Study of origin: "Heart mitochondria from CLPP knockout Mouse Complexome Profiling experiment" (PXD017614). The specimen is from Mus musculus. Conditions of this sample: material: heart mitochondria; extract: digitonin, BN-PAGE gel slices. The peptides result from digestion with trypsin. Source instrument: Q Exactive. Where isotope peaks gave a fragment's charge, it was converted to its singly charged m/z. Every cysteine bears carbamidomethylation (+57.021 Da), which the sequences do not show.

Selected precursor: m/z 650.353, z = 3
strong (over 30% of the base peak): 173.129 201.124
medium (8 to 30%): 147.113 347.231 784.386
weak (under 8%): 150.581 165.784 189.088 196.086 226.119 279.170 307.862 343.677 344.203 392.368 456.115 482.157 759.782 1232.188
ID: SIISETSNKIDTEIASLK
ID confidence: 60%
Next best: other (prob. 40%)
Measured neutral mass: 1948.037 Da
Peak annotations: 173.129: a2 | 201.124: b2 | 147.113: y1 | 347.231: y3 | 189.088: int TS